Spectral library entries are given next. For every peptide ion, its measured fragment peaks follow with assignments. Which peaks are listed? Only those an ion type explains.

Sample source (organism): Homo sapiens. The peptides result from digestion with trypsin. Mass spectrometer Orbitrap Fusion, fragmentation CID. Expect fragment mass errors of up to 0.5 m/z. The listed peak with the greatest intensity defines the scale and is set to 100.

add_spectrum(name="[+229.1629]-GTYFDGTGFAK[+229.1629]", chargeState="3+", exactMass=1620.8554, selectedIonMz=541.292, mz_values=np.array([297.74, 376.25, 377.19, 405.48, 447.27, 448.25, 486.36, 505.69, 514.62, 535.40, 551.24, 579.38, 588.40, 594.31, 595.30, 614.89, 623.92, 651.31, 698.30, 813.39, 971.43, 1028.42, 1029.43]), intensity_values=np.array([4, 26, 3, 3, 27, 3, 9, 14, 6, 100, 2, 5, 55, 11, 2, 5, 63, 7, 3, 2, 2, 10, 3]), assignment=["y3(2+)", "y1", "y1+i", "y6(2+)", "y2", "y2+i", "b7(2+)", "b8-H2O(2+)", "b8(2+)", "precursor-H2O(3+)", "b3", "b9-H2O(2+)", "b9(2+)", "y3", "y3+i", "b10-H2O(2+)", "b10(2+)", "y4", "b4", "b5", "b7", "b8", "b8+i"])
How sure: high, 99%

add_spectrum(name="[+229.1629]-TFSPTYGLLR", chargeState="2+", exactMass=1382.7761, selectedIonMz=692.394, mz_values=np.array([565.38, 763.36, 819.43, 906.50, 983.36, 1053.51]), intensity_values=np.array([100, 73, 86, 95, 70, 73]), assignment=["b3", "b5", "y7", "y8", "b7", "y9"])
How sure: high, 99%

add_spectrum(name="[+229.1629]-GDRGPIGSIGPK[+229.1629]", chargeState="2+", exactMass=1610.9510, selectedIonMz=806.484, mz_values=np.array([376.19, 402.15, 473.31, 530.28, 558.25, 605.87, 618.70, 643.30, 787.41, 788.32, 797.64, 825.53, 900.39, 969.49, 997.50, 1054.58, 1055.54, 1082.47, 1139.61, 1210.68, 1236.60]), intensity_values=np.array([8, 17, 9, 30, 11, 95, 6, 7, 17, 6, 100, 11, 7, 8, 7, 32, 6, 18, 17, 18, 5]), assignment=["y1", "b2", "y2", "y3 or a3", "b3", "y10(2+)", "b11(2+)", "y4", "y6", "y6+i", "precursor-H2O(2+)", "b6", "y7", "b8", "y8", "y9", "y9+i", "b9", "b10", "y10", "b11"])
How sure: high, 99%